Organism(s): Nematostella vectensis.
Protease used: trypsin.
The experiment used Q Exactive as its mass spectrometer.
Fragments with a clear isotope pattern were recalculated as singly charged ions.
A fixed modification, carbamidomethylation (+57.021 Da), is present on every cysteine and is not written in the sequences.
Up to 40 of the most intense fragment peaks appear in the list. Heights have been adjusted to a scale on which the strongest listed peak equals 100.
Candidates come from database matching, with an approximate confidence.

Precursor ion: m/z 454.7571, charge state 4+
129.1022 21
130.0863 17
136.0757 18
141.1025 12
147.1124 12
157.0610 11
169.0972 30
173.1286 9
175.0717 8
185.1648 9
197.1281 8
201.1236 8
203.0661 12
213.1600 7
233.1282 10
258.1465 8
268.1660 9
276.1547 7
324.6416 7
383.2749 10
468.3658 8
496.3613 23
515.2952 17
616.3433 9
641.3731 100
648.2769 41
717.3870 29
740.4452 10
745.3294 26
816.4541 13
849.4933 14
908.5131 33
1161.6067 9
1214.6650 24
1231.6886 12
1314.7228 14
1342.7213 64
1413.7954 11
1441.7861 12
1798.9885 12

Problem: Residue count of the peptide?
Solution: The peptide has 15 residues.

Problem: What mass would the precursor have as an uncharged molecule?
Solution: 1814.999 Da, the result of (m/z minus 1.00728) times 4.

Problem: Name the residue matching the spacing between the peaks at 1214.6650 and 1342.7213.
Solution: The distance between the peaks is 128.0563, which fits the residue mass of glutamine (Q), 128.0586.

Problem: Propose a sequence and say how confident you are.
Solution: RLILHESIHDQVVEK
Confidence: 99%

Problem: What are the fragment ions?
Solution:
y1 147.1124
y2 276.1547
b3 383.2749
b4 496.3613
b7 849.4933
b10 1214.6650
b11 1342.7213
b12 1441.7861
y1-H2O 129.1022
y1-NH3 130.0863
y2-H2O 258.1465
a4 468.3658
a11 1314.7228
a12 1413.7954